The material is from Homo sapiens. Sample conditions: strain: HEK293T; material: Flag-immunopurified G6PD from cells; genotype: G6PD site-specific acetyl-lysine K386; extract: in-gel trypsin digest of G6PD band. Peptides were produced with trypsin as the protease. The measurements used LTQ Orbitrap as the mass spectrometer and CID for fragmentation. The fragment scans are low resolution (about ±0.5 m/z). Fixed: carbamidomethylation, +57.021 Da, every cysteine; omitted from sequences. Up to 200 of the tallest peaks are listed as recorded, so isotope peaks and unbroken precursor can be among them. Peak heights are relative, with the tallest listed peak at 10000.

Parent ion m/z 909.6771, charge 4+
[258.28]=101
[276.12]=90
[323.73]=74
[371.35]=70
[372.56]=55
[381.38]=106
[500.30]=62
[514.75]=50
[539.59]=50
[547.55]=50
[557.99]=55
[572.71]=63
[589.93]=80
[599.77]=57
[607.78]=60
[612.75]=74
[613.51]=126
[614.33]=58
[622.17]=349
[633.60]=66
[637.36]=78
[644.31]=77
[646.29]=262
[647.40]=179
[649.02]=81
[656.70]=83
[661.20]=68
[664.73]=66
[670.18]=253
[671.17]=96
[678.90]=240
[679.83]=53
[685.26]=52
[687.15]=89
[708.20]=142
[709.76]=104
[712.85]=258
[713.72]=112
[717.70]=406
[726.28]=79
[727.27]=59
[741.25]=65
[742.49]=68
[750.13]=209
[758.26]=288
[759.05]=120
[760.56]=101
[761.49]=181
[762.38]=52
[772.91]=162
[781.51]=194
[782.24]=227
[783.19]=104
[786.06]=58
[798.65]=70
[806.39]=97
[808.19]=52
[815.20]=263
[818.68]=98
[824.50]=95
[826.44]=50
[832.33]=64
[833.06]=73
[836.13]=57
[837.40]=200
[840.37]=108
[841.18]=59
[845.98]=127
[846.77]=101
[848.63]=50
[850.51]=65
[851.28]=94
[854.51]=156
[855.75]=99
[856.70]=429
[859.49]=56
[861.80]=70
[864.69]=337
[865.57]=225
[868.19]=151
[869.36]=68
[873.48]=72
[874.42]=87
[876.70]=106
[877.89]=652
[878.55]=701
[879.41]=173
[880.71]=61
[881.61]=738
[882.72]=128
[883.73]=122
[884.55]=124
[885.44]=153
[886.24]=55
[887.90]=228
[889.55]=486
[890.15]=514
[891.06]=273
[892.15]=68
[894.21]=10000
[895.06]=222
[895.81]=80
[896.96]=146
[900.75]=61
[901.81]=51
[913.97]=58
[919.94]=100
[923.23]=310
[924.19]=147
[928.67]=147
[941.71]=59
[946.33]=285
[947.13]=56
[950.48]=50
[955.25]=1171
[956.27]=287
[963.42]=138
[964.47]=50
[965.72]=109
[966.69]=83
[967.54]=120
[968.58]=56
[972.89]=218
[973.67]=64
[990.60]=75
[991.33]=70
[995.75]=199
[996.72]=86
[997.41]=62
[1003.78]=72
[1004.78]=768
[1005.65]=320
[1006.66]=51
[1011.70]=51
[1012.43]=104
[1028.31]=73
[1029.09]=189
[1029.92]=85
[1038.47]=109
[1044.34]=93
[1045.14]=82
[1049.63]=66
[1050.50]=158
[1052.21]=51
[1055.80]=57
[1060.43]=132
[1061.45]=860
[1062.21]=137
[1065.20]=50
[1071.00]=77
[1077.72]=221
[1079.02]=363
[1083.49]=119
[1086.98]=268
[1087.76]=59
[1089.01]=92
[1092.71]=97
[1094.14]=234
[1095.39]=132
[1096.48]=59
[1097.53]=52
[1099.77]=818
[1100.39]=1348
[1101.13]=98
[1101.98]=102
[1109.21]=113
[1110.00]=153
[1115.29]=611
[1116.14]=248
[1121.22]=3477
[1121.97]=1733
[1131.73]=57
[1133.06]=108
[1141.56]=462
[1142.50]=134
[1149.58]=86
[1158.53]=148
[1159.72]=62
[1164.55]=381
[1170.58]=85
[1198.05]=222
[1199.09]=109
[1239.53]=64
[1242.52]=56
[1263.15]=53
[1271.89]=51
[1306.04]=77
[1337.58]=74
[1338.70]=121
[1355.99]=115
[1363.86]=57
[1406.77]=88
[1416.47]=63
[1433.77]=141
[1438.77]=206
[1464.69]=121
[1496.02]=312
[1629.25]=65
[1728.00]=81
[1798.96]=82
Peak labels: 646.29: y5 | 670.18: y18+++ | 758.26: b12++ | 864.69: b14++ | 955.25: y17++ | 1004.78: y18++ | 1061.45: b9-H2O or y19++ | 1121.22: b29+++ | 1496.02: b26++
Shortlist:
1. DVMQNHLLQM[+31.9898]LCLVAM[+15.9949]EKPASTNSDDVRDEK [55%]
2. DVM[+31.9898]QNHLLQMLCLVAM[+15.9949]EKPASTNSDDVRDEK [30%]
3. something unlisted [15%]